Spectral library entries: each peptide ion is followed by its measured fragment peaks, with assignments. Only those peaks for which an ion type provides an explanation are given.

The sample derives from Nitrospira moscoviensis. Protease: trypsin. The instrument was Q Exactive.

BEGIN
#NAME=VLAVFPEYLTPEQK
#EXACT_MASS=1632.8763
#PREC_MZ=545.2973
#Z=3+
mz,Height,Annotation
120.080,100,imm. F
129.102,38,y1-H2O
130.086,10,y1-NH3
136.075,80,imm. Y
143.117,8,internal-AV-CO
147.112,19,y1
171.112,14,internal-AV
185.127,7,internal-LA
185.164,48,a2
187.143,6,internal-LT-CO
199.107,18,internal-TP
213.159,25,b2
215.138,5,internal-LT
217.132,5,internal-FP-CO
227.101,36,internal-PE
245.128,7,internal-FP
247.142,5,internal-VF
251.135,8,y4 2+
257.159,12,y2-H2O
258.143,20,y2-NH3
275.170,24,y2
284.195,28,b3
318.180,5,internal-AVF
355.157,11,internal-PEQ
355.267,9,a4
374.167,9,internal-FPE
383.264,7,b4
386.202,10,y3-H2O
390.165,11,internal-PEY
404.212,5,y3
431.263,12,internal-LAVF
501.264,63,y4
502.337,5,a5
530.334,9,b5
584.303,7,y5-H2O
602.313,30,y5
715.396,10,y6
756.421,4,b7
878.453,14,y7
1007.500,4,y8
1086.543,4,y9-H2O
1104.554,4,y9
END
Estimated confidence: 99%

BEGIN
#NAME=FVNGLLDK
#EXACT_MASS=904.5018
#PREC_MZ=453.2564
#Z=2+
mz,Height,Annotation
72.081,40,imm. V
84.081,15,imm. K-NH3
86.097,58,imm. L/I
87.056,4,imm. N
88.040,3,imm. D
120.080,100,imm. F
129.102,17,y1-H2O
130.086,8,y1-NH3
147.112,15,y1
172.071,5,internal-NG
219.148,36,a2
247.143,4,b2
262.141,6,y2
285.155,17,internal-NGL
375.223,7,y3
642.350,4,y6-NH3
659.370,10,y6
758.441,3,y7
END
Estimated confidence: 99%

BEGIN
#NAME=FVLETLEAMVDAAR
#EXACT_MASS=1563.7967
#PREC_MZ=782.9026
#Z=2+
mz,Height,Annotation
120.080,87,imm. F
175.118,29,y1
185.164,6,internal-VL-CO
187.143,8,internal-TL-CO
197.128,6,internal-TL-H2O
213.158,9,internal-VL
215.138,17,internal-TL
219.148,100,a2
243.132,30,internal-LE
246.155,7,y2
247.143,76,b2
302.150,17,internal-AMV
317.191,50,y3
360.225,16,b3
432.218,14,y4
531.286,16,y5
662.324,26,y6
733.362,42,y7
844.397,5,y8-H2O
862.403,50,y8
975.485,29,y9
1076.533,42,y10
1187.568,10,y11-H2O
1205.576,26,y11
1318.660,31,y12
END
Estimated confidence: 99%

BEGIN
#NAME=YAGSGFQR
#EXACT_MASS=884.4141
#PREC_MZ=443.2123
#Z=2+
mz,Height,Annotation
84.045,15,imm. Q-NH3
101.071,10,imm. Q
112.087,4,imm. R-NH3
120.080,22,imm. F
129.066,3,internal-AG
136.075,100,imm. Y
145.060,2,internal-GS
157.108,1,y1-H2O
158.091,4,y1-NH3
175.118,21,y1
207.112,40,a2
216.096,2,internal-AGS
235.106,10,b2
286.149,5,y2-NH3
292.129,2,b3
303.175,4,y2
450.242,1,y3
507.266,4,y4
594.299,4,y5
634.289,2,y6-NH3
651.317,26,y6
722.354,14,y7
END
Estimated confidence: 99%